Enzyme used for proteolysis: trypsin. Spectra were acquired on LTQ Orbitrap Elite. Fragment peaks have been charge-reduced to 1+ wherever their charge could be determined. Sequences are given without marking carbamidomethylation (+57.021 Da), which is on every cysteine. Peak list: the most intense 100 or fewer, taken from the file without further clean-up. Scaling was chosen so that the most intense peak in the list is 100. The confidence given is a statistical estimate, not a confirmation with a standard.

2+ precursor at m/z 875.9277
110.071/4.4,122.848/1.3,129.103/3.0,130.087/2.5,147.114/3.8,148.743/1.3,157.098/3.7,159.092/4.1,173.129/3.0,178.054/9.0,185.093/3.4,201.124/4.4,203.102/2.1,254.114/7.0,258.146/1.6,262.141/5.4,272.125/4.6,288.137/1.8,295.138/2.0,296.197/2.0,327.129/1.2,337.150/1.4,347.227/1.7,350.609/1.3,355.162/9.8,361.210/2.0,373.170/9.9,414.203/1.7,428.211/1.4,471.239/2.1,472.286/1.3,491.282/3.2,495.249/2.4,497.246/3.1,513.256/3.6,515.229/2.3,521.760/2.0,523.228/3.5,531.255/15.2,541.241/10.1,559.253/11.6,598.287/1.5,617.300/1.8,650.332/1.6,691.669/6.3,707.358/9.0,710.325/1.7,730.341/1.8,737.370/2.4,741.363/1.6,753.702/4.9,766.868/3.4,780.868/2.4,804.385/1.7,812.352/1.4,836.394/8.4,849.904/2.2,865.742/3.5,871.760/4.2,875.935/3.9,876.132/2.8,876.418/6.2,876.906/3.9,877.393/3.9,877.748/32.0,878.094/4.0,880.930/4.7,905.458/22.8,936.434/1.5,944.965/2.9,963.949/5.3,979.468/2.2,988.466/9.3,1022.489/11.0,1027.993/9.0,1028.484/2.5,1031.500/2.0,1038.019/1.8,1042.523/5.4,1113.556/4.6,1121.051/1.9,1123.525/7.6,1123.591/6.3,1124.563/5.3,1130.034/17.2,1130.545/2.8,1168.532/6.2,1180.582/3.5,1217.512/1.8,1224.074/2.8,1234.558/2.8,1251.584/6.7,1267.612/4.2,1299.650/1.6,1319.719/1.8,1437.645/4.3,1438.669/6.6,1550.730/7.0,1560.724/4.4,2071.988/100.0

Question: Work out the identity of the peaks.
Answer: 147.11 y1; 347.23 y3; 491.28 y5; 707.36 y7; 836.39 y8; 1022.49 y9; 1123.53 y10; 1251.58 y11; 1437.65 y13; 1550.73 y14; 201.12 b2; 129.10 y1-H2O; 130.09 y1-NH3; 1234.56 y11-NH3; 617.30 y11-H2O++; 710.33 y13-H2O++; 766.87 y14-H2O++; 296.20 b3-H2O; 173.13 a2; 159.09 immonium W

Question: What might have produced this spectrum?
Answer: LSLGEQTWESEGSSIK
Probability: 99%
Lower-ranked matches: -

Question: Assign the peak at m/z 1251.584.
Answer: m/z 1251.584, ion y11, the last 11 residues (QTWESEGSSIK), charge 1+.

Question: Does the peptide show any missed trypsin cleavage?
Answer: No missed sites.

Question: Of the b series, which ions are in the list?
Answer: b2.